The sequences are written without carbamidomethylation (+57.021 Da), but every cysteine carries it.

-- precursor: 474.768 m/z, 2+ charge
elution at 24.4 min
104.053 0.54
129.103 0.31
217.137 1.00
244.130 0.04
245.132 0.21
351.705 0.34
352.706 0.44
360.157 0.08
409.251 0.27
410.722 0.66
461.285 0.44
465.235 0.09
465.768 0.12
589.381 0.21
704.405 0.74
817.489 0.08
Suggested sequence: MLDKASRK
Probability correct: 99%
Modifications: none
Share of listed intensity explained: 80%
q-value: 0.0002
Protein match: Major outer membrane lipoprotein (oprI, Q88KG8)
Protein positions: 76-83
Protein's organism: Pseudomonas putida
Observed mass: 947.521 Da
Residues whose order the peaks leave open: A5-K8
Interpreted peaks: 104.053 is imm M, 129.103 is y1-18, 217.137 is a2, 244.130 is int(DK), 245.132 is b2, 352.706 is y6^2, 360.157 is b3, 409.251 is y7^2, 461.285 is y4, 465.768 is p-18^2, 589.381 is y5, 704.405 is y6, 817.489 is y7

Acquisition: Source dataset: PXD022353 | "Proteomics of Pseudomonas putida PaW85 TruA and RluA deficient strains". Sample species: Pseudomonas putida KT2440. Sample details: strain: PaW85 (KT2440 isogenic); material: whole cells; genotype: rluA deletion; medium: M9 glucose + casamino acids; time: mid-log phase. Proteins were proteolysed with trypsin. The data come from LTQ Orbitrap XL.